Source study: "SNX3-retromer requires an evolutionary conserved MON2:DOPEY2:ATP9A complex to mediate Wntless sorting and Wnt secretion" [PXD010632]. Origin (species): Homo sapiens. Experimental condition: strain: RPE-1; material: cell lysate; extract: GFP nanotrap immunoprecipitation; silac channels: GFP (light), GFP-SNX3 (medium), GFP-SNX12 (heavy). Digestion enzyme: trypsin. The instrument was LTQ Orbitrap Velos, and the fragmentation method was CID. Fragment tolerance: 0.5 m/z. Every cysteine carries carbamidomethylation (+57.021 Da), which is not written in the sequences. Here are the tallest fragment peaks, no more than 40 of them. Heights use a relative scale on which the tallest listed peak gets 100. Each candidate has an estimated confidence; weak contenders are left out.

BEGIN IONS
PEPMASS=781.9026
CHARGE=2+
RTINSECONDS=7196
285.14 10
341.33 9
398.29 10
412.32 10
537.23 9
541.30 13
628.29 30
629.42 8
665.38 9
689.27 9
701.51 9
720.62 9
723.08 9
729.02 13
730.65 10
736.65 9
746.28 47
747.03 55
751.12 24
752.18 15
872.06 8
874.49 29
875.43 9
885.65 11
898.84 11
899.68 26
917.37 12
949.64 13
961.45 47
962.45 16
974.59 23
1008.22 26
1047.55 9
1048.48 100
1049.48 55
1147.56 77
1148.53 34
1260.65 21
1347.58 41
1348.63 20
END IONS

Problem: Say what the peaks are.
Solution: y2 341.33; y3 412.32; y4 541.30; y5 628.29; y7 874.49; y8 961.45; y9 1048.48; y10 1147.56; y11 1260.65; y12 1347.58; b7 689.27; y12-18^2+ 665.38; b3-18 285.14; b4-18 398.29; b9-18 917.37; y5 iso1 629.42; y7 iso1 875.43; y8 iso1 962.45; y9 iso1 1049.48; y10 iso1 1148.53; y12 iso1 1348.63

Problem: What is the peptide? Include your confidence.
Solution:
1. SQSIVSSVFSEAWK(+8.01) [confident, 99%]

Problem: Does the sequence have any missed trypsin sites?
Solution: Zero missed sites.

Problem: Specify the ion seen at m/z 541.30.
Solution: Ion y4 is the peak at m/z 541.30: the last 4 residues (EAWK), charge 1+.

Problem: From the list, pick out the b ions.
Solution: b7.

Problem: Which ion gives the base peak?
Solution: That's y9 at m/z 1048.48, in other words the last 9 residues (SSVFSEAWK), charge 1+.